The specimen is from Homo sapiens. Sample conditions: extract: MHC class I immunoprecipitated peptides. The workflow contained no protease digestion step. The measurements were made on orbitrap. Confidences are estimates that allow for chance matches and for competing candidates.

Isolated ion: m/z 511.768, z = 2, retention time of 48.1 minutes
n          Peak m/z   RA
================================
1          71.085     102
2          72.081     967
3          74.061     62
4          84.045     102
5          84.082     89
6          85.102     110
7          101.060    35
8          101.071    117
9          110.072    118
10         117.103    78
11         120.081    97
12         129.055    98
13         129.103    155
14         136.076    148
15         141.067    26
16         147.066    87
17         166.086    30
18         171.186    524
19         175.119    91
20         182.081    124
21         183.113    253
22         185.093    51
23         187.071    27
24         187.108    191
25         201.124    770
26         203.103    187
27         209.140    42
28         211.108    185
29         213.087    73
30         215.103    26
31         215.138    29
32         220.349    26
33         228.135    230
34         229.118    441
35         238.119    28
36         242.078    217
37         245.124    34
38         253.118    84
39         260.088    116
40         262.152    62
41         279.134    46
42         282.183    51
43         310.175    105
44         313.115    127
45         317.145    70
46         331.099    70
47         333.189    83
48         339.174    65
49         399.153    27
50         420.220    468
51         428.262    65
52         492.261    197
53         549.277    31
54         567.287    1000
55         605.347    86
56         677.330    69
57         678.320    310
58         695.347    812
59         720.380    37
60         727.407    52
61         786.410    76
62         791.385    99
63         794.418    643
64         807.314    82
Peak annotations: 175.119 = y1 +R, 262.152 = y2 +S, 333.189 = y3 +A, 420.220 = y4 +S, 567.287 = y5 +F, 695.347 = y6 +Q, 794.418 = y7 +V, 229.118 = b2 +EV, 245.124 = y2-NH3, 549.277 = y5-H2O, 677.330 = y6-H2O, 678.320 = y6-NH3, 339.174 = y6-H2O^2, 211.108 = b2-H2O, 310.175 = b3-H2O, 201.124 = a2, 228.135 = int(VQ), 72.081 = immonium V, 84.045 = immonium E-H2O, 101.071 = immonium Q, 120.081 = immonium F
Matches:
- EVVQFSASR (very high)
Modifications: none; Formula: C44H71N13O15; Share of listed intensity explained: 61%; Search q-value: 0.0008; Source protein: Rho family-interacting cell polarization regulator 1 (RIPOR1, Q6ZS17); Organism: Homo sapiens; Neutral mass: 1021.521 Da; Order taken from the database: E1-V2